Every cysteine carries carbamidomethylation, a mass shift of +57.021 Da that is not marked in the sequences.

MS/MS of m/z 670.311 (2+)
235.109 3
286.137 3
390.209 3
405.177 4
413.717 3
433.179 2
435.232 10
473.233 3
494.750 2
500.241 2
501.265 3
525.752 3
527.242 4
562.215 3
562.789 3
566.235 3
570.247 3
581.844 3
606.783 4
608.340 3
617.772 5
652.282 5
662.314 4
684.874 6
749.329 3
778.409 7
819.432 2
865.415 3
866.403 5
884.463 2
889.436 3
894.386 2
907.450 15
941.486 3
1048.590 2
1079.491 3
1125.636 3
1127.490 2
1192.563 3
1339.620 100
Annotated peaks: y3 (435.23), y5 (778.41), y6 (907.45), y9 (1192.56), b4 (433.18), b5 (562.22), y6-H2O (889.44), a4 (405.18), parent (1339.62)
Call: M[+15.9949]DGIEEK[+86.0368]YPR
Match confidence: uncertain, 40%
Could also be: something else (uncertain, 60%)

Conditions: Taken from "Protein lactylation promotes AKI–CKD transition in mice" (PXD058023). Sample: Mus musculus. Sample details: material: kidney. Proteolysis was carried out with trypsin. The experiment used timsTOF Pro as its mass spectrometer. The software merged each recognised isotope cluster into one peak at charge 1.